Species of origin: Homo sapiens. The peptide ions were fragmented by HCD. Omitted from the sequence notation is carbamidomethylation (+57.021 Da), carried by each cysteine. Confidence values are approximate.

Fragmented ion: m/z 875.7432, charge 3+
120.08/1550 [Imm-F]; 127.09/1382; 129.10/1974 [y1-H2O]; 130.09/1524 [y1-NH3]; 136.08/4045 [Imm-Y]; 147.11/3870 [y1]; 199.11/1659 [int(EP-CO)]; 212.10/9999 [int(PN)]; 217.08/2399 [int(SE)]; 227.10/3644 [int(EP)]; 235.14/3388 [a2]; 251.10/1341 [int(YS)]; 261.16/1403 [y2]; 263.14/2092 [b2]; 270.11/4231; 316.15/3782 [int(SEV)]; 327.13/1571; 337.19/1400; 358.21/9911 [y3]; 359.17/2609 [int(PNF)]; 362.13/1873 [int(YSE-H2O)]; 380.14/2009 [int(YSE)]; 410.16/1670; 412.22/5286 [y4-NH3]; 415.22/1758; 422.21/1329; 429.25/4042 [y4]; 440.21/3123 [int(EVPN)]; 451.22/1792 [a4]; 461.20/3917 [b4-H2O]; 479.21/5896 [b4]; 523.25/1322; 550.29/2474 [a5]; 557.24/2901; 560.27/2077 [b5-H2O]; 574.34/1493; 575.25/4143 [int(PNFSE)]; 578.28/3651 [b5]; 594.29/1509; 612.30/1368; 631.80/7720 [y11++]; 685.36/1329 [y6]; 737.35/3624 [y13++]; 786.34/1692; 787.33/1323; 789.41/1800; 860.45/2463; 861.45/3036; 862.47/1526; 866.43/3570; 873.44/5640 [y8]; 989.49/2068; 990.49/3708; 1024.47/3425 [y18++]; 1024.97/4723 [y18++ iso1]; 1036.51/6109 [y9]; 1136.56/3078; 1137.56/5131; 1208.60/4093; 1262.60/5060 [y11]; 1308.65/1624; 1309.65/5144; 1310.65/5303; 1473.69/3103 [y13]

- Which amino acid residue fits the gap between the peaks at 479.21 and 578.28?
  Observed difference: 99.07. Matching residue: valine (V). Residue mass: 99.07.

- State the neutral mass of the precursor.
  2624.208 Da, which is the difference m/z − 1.00728 multiplied by 3.

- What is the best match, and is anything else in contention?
  VYSEVPNFSEPNPEYSTQQAPNK [near certain]